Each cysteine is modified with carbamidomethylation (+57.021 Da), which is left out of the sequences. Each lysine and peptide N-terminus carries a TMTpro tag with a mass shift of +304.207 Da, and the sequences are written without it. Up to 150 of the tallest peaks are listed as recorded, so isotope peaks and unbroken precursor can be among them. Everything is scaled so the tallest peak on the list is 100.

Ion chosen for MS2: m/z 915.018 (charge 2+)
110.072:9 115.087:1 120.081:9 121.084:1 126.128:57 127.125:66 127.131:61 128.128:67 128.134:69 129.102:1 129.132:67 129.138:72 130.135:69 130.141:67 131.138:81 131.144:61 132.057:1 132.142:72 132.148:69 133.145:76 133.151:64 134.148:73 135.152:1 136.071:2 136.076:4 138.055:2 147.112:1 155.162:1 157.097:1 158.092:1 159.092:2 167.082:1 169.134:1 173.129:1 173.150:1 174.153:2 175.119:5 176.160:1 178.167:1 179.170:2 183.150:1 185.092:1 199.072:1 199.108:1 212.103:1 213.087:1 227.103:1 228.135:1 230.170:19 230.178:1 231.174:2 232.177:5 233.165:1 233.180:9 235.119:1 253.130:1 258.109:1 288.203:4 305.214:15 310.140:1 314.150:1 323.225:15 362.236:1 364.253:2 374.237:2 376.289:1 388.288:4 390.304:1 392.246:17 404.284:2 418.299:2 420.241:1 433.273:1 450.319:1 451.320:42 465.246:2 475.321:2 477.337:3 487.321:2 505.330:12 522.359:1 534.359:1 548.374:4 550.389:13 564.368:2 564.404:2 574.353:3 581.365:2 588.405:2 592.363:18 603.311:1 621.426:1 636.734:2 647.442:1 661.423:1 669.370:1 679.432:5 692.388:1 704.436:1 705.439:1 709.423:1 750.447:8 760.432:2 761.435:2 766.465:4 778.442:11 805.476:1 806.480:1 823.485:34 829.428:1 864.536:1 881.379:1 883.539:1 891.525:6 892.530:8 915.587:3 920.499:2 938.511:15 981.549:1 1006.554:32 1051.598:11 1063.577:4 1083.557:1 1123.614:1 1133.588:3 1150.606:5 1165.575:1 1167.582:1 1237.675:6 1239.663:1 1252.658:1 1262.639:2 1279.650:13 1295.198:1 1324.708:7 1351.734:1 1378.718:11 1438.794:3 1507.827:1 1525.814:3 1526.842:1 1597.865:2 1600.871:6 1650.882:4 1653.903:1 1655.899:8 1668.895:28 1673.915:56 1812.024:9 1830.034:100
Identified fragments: 451.320: y1 +K; 550.389: y2 +V; 679.432: y3 +E; 766.465: y4 +S; 823.485: y5 +G; 938.511: y6 +D; 1051.598: y7 +L; 1237.675: y8 +W; 1324.708: y9 +S; 392.246: b1 +S; 505.330: b2 +L; 592.363: b3 +S; 778.442: b4 +W; 891.525: b5 +L; 1006.554: b6 +D; 1063.577: b7 +G; 1150.606: b8 +S; 1279.650: b9 +E; 1378.718: b10 +V; 661.423: y3-H2O; 805.476: y5-H2O; 920.499: y6-H2O; 487.321: b2-H2O; 574.353: b3-H2O; 760.432: b4-H2O; 364.253: a1; 477.337: a2; 564.368: a3; 750.447: a4; 159.092: W immonium; 305.214: intact tag; 126.128: reporter; 127.125: reporter; 127.131: reporter; 128.128: reporter; 128.134: reporter; 129.132: reporter; 129.138: reporter; 130.135: reporter; 130.141: reporter; 131.138: reporter; 131.144: reporter; 132.142: reporter; 132.148: reporter; 133.145: reporter; 133.151: reporter; 134.148: reporter; 135.152: reporter
Possible identities:
1. SLSWLDGSEVK - 0.99
Elemental formula: C70[13C]14H135N15[15N]4O25
Calculated mass: 1828.0228 Da
Share of listed intensity explained: 77%
Bond coverage: 10 of 10
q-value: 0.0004
Neutral mass: 1828.021 Da

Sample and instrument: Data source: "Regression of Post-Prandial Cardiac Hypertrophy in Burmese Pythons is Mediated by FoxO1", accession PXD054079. Organism(s): Python bivittatus. The sample: material: heart ventricle tissue; mixed: pooled feeding timepoints (TMT multiplex). Enzyme used for proteolysis: trypsin. The measurements were made on Q Exactive HF-X. Note that fragments of known charge are reported as if singly charged.